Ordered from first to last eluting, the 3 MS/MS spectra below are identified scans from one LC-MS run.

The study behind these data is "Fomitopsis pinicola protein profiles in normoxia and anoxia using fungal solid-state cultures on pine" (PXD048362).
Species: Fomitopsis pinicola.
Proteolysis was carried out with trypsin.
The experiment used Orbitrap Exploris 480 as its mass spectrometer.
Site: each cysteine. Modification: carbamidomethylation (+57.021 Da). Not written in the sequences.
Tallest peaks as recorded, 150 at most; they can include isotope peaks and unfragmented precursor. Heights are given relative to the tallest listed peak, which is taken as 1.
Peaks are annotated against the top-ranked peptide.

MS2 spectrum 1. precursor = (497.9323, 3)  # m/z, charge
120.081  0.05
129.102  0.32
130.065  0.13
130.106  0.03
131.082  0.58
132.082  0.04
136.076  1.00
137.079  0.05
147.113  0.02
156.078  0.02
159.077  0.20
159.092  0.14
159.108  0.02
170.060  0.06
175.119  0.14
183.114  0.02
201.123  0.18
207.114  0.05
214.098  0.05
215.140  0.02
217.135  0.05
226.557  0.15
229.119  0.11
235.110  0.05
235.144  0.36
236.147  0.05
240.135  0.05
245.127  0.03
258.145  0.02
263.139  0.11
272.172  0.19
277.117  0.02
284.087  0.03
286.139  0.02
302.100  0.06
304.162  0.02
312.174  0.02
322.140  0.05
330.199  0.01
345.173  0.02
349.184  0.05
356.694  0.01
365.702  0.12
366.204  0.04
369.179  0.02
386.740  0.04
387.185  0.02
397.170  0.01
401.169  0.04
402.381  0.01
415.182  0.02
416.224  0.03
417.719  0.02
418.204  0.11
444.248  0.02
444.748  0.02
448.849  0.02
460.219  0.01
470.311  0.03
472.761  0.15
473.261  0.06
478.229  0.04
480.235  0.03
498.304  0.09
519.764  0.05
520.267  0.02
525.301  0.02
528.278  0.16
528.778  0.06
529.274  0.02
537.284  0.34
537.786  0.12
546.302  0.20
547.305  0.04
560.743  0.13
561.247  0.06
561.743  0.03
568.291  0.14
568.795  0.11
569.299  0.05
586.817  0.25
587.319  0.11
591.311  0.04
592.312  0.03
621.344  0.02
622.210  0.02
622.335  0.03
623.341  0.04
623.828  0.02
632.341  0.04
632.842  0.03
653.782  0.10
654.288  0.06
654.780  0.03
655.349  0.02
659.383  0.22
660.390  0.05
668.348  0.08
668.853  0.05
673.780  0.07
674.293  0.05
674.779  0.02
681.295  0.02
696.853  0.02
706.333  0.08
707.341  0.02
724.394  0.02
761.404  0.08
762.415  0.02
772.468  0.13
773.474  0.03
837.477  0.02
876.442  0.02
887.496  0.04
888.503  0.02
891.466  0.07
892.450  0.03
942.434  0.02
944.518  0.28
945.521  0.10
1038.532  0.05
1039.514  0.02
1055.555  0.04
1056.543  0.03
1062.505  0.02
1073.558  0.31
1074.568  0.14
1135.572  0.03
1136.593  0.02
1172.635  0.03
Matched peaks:
175.119: y1 +R
349.184: y3 +SS
478.229: y4 +E
591.311: y5 +L
706.333: y6 +D
417.719: y7²⁺ +K
891.466: y8 +G
1038.532: y9 +F
519.764: y9²⁺
1135.572: y10 +P
568.291: y10²⁺
632.341: y11²⁺ +K
696.853: y12²⁺ +E
229.119: b2 +VE
245.127: y2-NH3
460.219: y4-H2O
623.341: y11-H2O²⁺
623.828: y11-NH3²⁺
201.123: a2
120.081: imm. F
520.267: y9²⁺ iso1
568.795: y10²⁺ iso1
569.299: y10²⁺ iso2
592.312: y5 iso1
632.842: y11²⁺ iso1
707.341: y6 iso1
Suggested sequence: VEKPFGKDLESSR, probability 0.90

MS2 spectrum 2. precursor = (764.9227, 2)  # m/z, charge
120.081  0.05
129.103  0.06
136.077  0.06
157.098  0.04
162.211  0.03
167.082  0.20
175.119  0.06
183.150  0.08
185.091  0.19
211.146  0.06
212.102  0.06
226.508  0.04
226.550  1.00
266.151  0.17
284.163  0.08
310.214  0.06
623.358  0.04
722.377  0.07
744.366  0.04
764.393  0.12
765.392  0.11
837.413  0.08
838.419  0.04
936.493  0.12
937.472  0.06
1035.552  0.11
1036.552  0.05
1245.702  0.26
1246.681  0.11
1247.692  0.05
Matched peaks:
722.377: y7
837.413: y8 +D
936.493: y9 +V
1035.552: y10 +V
1245.702: y12 +PL
623.358: y12²⁺
185.091: b2 +PS
284.163: b3 +V
129.103: y1-H2O
167.082: b2-H2O
266.151: b3-H2O
157.098: a2
183.150: int(PL-CO)
211.146: int(PL)
310.214: int(VPL)
120.081: imm. F
838.419: y8 iso1
1036.552: y10 iso1
Suggested sequence: PSVPLVVDNGTGFVK, probability 0.90

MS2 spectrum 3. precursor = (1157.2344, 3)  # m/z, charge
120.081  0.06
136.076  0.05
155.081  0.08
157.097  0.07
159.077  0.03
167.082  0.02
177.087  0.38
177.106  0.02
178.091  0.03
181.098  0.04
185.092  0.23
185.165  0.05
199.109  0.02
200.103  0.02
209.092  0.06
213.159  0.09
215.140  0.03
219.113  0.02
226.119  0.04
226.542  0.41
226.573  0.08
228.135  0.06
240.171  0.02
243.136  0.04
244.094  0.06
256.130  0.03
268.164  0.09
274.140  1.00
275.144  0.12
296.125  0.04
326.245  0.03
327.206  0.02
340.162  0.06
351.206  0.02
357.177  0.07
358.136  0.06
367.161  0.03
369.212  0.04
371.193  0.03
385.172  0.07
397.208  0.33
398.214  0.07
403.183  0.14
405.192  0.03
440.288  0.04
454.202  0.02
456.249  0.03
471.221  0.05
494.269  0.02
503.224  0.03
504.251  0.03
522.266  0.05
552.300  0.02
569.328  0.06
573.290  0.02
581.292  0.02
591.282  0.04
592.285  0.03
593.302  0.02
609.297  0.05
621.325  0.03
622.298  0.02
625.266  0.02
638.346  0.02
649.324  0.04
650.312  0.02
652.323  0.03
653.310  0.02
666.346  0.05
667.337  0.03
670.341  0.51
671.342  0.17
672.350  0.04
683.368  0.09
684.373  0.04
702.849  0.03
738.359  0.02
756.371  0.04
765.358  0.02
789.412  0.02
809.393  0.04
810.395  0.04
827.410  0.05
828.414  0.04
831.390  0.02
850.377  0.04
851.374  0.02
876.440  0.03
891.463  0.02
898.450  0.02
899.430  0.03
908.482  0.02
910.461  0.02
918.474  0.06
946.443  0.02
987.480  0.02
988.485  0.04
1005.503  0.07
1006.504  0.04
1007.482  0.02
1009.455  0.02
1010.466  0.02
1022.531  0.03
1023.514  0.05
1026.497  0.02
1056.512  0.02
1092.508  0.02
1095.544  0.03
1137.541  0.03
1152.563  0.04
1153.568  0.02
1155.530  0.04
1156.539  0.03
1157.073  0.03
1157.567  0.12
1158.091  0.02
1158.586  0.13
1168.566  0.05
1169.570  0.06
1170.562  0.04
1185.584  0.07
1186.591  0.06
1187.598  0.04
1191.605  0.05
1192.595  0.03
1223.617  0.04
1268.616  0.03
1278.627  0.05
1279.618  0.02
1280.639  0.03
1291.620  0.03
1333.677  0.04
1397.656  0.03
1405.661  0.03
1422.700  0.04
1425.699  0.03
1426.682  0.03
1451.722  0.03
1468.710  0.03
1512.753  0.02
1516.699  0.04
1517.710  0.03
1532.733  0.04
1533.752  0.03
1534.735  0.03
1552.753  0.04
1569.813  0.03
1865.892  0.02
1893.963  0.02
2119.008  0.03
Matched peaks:
177.087: y2 +SA
274.140: y3 +P
403.183: y4 +E
573.290: y6 +GI
670.341: y7 +P
1191.605: y12
1278.627: y13 +S
1425.699: y14 +F
213.159: b2 +LV
326.245: b3 +L
440.288: b4 +N
569.328: b5 +E
683.368: b6 +N
908.482: b8 +PQ
1022.531: b9 +N
1185.584: b10 +Y
1532.733: b13 +FAE
159.077: y2-H2O
256.130: y3-H2O
385.172: y4-H2O
652.323: y7-H2O
552.300: b5-NH3
666.346: b6-NH3
891.463: b8-NH3
1005.503: b9-NH3
1168.566: b10-NH3
1291.620: b23-H2O²⁺
1468.710: b27-H2O²⁺
185.165: a2
155.081: int(PG)
157.097: int(SP-CO)
167.082: int(SP-H2O)
185.092: int(SP)
200.103: int(QA)
215.140: int(EI-CO)
219.113: int(FA)
226.119: int(PQ)
228.135: int(LN)
243.136: int(EI)
244.094: int(NE)
268.164: int(PGI)
340.162: int(NPQ)
357.177: int(LNE)
358.136: int(NEN)
371.193: int(IEQ)
397.208: int(PGIE)
454.202: int(NPQN)
471.221: int(LNEN)
503.224: int(PQNY)
522.266: int(PSHTV)
581.292: int(PGIEPS)
120.081: imm. F
136.076: imm. Y
178.091: y2 iso1
275.144: y3 iso1
398.214: int(PGIE) iso1
671.342: y7 iso1
672.350: y7 iso2
684.373: b6 iso1
1006.504: b9-NH3 iso1
1169.570: b10-NH3 iso1
1186.591: b10 iso1
1187.598: b10 iso2
Suggested sequence: LVLNENPQNYFAEIEQAAFSPSHTVPGIEPSA, probability 0.99